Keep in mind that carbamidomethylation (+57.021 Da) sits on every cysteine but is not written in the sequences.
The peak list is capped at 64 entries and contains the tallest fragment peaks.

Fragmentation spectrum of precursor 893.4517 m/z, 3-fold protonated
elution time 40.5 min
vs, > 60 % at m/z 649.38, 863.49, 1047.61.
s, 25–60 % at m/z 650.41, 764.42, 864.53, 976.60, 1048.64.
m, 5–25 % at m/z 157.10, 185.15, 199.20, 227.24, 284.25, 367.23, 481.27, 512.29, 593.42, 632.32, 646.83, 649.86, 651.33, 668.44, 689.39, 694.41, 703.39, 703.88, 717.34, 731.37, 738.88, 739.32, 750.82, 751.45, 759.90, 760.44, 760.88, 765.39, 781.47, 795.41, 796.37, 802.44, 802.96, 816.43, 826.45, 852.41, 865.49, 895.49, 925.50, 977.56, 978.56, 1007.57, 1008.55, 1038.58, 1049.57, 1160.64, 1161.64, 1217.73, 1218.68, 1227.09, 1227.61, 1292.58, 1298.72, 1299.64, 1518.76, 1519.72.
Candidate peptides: {"LIGMDQHVLSGM[Oxidation]YGIAIVDPANGYK": 0.98}
Calculated mass: 2677.3244 Da
Share of listed intensity explained: 70%
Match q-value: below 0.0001
Source protein: Copper-containing nitrite reductase (Nmar_1667, A9A1P8)
Residues: 178-202
Species: Nitrosopumilus maritimus
Order taken from the database: M4-D5, Q6-H7, V8-L9, S10-M12, P20-A21, G23-K25
Interpreted peaks: [(199.20, "a2"), (227.24, "b2"), (284.25, "b3"), (367.23, "y3"), (481.27, "y4"), (512.29, "b5-H2O"), (632.32, "y6-NH3"), (649.38, "y6"), (649.86, "b12++"), (717.34, "y20+++"), (731.37, "b13++"), (750.82, "b14-H2O++"), (759.90, "b14++"), (764.42, "y7"), (765.39, "y7 iso1"), (795.41, "b7"), (796.37, "b7 iso1"), (816.43, "b15++"), (863.49, "y8"), (864.53, "y8 iso1"), (976.60, "y9"), (977.56, "y9 iso1"), (1007.57, "b9"), (1047.61, "y10"), (1048.64, "y10 iso1"), (1160.64, "y11"), (1161.64, "y11 iso1"), (1217.73, "y12"), (1218.68, "y12 iso1"), (1298.72, "b12"), (1299.64, "b12 iso1"), (1518.76, "b14"), (1519.72, "b14 iso1")]

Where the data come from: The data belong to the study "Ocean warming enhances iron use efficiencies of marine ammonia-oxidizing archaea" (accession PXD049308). Sampled organism(s): Nitrosopumilus maritimus SCM1. Conditions of this sample: strain: SCM1; material: whole cells; medium: trace metal clean medium with 1 mM ammonia. Protease used: trypsin. MS/MS acquired on Orbitrap Fusion. The fragment scans are low resolution (about ±0.5 m/z).